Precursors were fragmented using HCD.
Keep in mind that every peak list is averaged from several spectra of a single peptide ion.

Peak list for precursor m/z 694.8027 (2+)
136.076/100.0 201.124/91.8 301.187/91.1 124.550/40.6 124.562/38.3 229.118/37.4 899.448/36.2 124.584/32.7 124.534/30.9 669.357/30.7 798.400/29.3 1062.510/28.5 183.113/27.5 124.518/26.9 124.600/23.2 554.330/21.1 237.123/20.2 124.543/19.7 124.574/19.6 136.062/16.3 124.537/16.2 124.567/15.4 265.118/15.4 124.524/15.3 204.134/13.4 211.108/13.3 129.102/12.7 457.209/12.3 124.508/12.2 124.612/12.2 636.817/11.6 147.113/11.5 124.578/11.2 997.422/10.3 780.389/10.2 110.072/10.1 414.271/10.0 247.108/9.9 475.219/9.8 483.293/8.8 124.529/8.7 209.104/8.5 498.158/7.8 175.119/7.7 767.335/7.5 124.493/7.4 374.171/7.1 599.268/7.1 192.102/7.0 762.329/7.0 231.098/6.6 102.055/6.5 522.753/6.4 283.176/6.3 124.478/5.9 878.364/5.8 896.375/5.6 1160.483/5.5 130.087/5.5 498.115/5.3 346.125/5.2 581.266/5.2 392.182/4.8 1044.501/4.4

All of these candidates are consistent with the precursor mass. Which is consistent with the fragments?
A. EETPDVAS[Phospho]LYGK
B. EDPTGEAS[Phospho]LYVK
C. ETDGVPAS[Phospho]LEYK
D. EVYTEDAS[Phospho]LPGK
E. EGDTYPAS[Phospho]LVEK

D. A count of matched b and y ions gives 3 for A, 1 for B, 4 for C, 11 for D and 1 for E.

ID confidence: 99%
Annotated peaks: imm. Y at 136.076; a2 at 201.124; y3 at 301.187; b2 at 229.118; y9-H3PO4 at 899.448; y7-H3PO4 at 669.357; y8-H3PO4 at 798.400; y10-H3PO4 at 1062.510; y6-H3PO4 at 554.330; internal YT-CO at 237.123; internal YT at 265.118; y2 at 204.134; b2-H2O at 211.108; y1-H2O at 129.102; y1 at 147.113; y9 at 997.422; y4 at 414.271; internal YT-H2O at 247.108; b4-H2O at 475.219; y5-H3PO4 at 483.293; y7 at 767.335; b3-H2O at 374.171; internal TE at 231.098; a1 at 102.055; y3-H2O at 283.176; y8-H2O at 878.364; y8 at 896.375; y10 at 1160.483; y1-NH3 at 130.087; internal TED at 346.125; y5 at 581.266; b3 at 392.182